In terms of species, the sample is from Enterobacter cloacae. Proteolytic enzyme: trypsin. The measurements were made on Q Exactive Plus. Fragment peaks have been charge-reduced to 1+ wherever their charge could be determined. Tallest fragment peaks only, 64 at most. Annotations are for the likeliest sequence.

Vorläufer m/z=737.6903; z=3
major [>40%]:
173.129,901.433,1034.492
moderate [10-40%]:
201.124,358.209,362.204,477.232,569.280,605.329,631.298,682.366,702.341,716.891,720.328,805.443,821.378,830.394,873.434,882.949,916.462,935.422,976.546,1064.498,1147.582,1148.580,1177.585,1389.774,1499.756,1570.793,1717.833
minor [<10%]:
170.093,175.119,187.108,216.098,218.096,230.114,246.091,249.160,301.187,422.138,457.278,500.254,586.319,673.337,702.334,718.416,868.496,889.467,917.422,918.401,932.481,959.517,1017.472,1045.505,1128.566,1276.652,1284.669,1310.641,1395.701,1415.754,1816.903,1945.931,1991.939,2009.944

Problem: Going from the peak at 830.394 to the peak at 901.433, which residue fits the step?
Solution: Gap: 71.039 | Match: alanine (A) | Residue mass: 71.037

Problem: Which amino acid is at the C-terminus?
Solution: Lysine [K].

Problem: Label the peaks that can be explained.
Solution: 901.43 (b9); 1034.49 (y10); 935.42 (y9); 830.39 (b8); 1064.50 (b10); 720.33 (y7); 1177.59 (b11); 362.20 (y4); 873.43 (a9); 1717.83 (b16-NH3); 1148.58 (y11+i); 631.30 (b6); 477.23 (y5); 821.38 (y8); 1147.58 (y11); 230.11 (y5-H2O²⁺); 702.33 (b7); 918.40 (y9-NH3); 1276.65 (b12); 917.42 (y9-H2O); 1017.47 (y10-NH3); 187.11 (y2-NH3); 216.10 (int(NT)); 1310.64 (y12)

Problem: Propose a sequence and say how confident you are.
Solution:
1) RMQASGAQAYLVNTGWN[+0.9840]GTGK 99%

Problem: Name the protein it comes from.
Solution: Phosphoenolpyruvate carboxykinase (ATP) (pckA, A0A411IME6), residues 427 to 447.

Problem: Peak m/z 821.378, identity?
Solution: m/z 821.378 is y8: the last 8 residues (TGWNGTGK), charge 1+.